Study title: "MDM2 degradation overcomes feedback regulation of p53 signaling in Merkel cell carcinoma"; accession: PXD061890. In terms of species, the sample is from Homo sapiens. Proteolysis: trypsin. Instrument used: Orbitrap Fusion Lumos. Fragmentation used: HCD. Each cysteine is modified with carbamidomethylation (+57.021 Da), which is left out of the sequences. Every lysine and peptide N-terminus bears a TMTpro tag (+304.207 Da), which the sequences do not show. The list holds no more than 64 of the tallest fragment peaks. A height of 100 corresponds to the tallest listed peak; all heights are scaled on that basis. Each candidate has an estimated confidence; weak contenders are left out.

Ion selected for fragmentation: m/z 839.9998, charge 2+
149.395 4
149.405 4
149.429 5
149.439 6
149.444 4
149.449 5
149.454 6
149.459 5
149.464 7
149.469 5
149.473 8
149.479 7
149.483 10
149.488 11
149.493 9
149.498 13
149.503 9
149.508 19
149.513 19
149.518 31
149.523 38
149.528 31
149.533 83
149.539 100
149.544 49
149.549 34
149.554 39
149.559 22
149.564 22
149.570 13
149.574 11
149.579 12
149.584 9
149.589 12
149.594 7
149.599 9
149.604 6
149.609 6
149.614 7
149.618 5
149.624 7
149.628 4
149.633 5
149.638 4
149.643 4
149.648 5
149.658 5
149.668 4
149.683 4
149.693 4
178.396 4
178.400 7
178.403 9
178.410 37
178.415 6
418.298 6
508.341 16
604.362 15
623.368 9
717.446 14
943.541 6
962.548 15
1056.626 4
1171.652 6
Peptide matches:
1) LGELPEIN(+0.98)GK [65%]
Observed mass: 1677.985 Da
Peak identities: 418.298 b1, 508.341 y2, 604.362 b3, 623.368 y3, 717.446 b4, 943.541 b6, 962.548 y6, 1056.626 b7, 1171.652 b8